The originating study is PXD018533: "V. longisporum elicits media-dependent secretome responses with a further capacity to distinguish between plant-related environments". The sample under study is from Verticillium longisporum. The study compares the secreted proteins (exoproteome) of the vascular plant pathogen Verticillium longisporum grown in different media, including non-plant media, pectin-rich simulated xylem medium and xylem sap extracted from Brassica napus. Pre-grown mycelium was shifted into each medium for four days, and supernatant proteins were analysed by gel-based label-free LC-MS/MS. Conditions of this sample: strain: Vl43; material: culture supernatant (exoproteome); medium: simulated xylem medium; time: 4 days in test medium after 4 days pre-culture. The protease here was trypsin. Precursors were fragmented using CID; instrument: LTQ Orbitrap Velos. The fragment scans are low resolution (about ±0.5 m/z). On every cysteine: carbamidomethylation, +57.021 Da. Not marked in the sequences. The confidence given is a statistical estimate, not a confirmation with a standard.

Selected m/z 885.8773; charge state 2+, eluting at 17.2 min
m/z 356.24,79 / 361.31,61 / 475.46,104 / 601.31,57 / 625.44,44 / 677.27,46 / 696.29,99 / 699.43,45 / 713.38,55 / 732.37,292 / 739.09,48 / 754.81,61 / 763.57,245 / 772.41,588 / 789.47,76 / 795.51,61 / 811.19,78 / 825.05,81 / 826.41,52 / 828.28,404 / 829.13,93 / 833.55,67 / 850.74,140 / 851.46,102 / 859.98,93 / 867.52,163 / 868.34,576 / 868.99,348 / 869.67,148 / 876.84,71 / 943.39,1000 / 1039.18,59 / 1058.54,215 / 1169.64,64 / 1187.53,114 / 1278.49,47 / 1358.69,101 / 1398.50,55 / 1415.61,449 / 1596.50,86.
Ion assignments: {"y3 +GER": 361.31, "y4 +N": 475.46, "y6 +PC": 732.37, "y7 +G": 789.47, "y9 +GP": 943.39, "y10 +D": 1058.54, "y11 +E": 1187.53, "y13 +GN": 1358.69, "y14 +G": 1415.61, "y15++ +Q": 772.41, "b3 +NLQ": 356.24, "b7": 713.38, "b8 +D": 828.28, "b16": 1596.50, "y11-H2O": 1169.64, "y14-NH3": 1398.50, "y14-H2O++": 699.43, "y15-H2O++": 763.57, "b7-NH3": 696.29, "b8-NH3": 811.19, "b9-H2O": 867.52, "b13-H2O": 1278.49, "parent-H2O++": 876.84}
Sequences that fit:
#1 NLQGGNEDGPGPCNGER | high, 99%
Mods: only the fixed ones | Molecular formula: C68H107N25O29S | Calculated monoisotopic mass: 1769.7387 Da | Precursor error: +0.7 ppm | Intensity explained: 68% | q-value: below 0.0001 | Order taken from the database: N1-L2, G5-N6, G9-P10, P12-C13, G15-E16